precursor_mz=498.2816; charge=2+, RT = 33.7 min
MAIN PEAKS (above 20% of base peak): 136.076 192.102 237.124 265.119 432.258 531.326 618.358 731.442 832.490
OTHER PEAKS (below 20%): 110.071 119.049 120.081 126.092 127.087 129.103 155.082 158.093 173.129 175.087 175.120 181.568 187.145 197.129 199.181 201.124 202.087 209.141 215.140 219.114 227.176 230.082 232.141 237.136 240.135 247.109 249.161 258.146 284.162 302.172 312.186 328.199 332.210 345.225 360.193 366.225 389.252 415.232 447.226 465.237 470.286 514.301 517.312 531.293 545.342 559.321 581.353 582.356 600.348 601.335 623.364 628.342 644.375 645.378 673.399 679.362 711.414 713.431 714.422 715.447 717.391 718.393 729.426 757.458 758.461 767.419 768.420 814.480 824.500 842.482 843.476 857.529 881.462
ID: YTISVSK(+42.01)R, 99%
Chemical formula: C44H74N12O14 | Calculated monoisotopic mass: 994.5447 Da | Precursor mass error: +3.9 ppm | Explained intensity: 74% | Backbone bonds with an ion: 7 of 7 | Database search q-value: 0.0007 | Taxon: Saccharomyces cerevisiae | Precursor neutral mass: 994.549 Da | Order not fixed by the main ion series: none
Peak assignments:
ion	m/z
y1	175.120
y2	345.225
y3	432.258
y4	531.326
y5	618.358
y6	731.442
y6²⁺	366.225
y7	832.490
b2	265.119
b4	465.237
y1-NH3	158.093
y2-NH3	328.199
y3-NH3	415.232
y4-NH3	514.301
y5-H2O	600.348
y5-NH3	601.335
y6-H2O	713.431
y6-NH3	714.422
y7-H2O	814.480
b2-H2O	247.109
b3-H2O	360.193
b4-H2O	447.226
a2	237.124
int. IS-CO	173.129
int. TI-CO	187.145
int. TI-H2O	197.129
int. IS	201.124
int. TI	215.140
int. SK(+42.01)-H2O	240.135
int. SK(+42.01)	258.146
int. TIS-H2O	284.162
int. TIS	302.172
imm(K(ac)-NH3)	126.092
imm(Y)	136.076

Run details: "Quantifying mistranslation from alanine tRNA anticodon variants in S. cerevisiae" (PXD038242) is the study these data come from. This sample is of Saccharomyces cerevisiae origin. Proteolysis was carried out with trypsin. The instrument in this experiment was Orbitrap Eclipse; ions were fragmented by HCD.